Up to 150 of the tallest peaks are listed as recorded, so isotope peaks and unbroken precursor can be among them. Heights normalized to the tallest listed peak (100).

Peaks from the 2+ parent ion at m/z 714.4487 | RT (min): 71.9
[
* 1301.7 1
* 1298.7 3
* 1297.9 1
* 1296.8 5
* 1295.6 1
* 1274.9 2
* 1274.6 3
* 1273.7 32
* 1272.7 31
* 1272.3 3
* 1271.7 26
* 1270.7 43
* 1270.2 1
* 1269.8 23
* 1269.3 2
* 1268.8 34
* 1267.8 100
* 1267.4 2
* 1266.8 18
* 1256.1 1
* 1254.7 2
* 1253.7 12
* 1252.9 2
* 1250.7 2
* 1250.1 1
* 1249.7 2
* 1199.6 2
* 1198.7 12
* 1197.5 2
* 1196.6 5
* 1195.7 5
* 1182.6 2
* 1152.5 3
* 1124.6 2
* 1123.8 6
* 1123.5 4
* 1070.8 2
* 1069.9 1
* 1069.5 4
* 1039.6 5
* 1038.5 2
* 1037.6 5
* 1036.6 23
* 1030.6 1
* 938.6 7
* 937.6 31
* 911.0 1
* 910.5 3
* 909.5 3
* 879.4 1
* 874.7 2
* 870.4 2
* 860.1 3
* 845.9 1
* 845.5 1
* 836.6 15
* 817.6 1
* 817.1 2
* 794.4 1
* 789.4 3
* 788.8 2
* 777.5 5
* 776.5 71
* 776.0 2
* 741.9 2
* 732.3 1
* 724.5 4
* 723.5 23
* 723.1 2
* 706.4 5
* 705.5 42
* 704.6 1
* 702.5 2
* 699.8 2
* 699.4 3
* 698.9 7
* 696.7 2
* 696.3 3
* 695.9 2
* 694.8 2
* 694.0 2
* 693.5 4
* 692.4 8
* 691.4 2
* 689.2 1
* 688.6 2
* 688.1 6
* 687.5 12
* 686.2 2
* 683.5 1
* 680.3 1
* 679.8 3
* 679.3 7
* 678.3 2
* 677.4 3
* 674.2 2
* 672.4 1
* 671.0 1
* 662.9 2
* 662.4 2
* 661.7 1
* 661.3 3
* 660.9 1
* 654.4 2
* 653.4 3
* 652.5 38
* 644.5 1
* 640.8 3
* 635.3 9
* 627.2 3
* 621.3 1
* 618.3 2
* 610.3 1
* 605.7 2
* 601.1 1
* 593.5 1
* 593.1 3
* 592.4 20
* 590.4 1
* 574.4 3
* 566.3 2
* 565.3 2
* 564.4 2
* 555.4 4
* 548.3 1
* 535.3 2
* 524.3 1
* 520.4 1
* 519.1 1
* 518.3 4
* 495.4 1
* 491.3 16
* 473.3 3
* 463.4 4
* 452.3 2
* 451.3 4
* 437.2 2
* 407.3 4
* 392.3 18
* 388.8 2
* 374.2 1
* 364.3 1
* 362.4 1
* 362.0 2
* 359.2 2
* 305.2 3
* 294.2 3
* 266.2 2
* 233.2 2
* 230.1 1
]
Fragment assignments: 555.4 y5; 652.5 y6 +P; 723.5 y7 +A; 836.6 y8 +I; 937.6 y9 +T; 1036.6 y10 +V; 392.3 b1 +(tmtpro)-S; 491.3 b2 +V; 592.4 b3 +T; 776.5 b5 +IA; 1253.7 b10; 635.3 y6-NH3; 473.3 b2-H2O; 574.4 b3-H2O; 687.5 b4-H2O; 463.4 a2; 564.4 a3; 677.4 a4; 653.4 y6 13C; 724.5 y7 13C; 777.5 b5 13C; 938.6 y9 13C; 1037.6 y10 13C; 1254.7 b10 13C
Sequence: (tmtpro)-SVTIAPPVIAR [firm]
Modifications: a TMTpro tag on the N-terminus
Elemental formula: C59[13C]7H115N15[15N]2O17
Precursor error: -0.3 ppm
Bond coverage: 7 of 10
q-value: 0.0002
Source protein: Mannosylglycerate hydrolase MGH1-like glycoside hydrolase domain-containing protein (KY5_0712, A0A291Q1W1)
Species: Streptomyces formicae
Stretches of unproven order: P7-A10

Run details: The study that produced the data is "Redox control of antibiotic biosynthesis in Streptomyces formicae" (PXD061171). Taxonomy: Streptomyces formicae. The sample: material: whole-cell biomass; medium: SFM agar; time: 5 days growth. The protease here was trypsin. Fragment spectra were generated by CID and measured on Orbitrap Eclipse. MS2 resolution: low (0.5 m/z tolerance).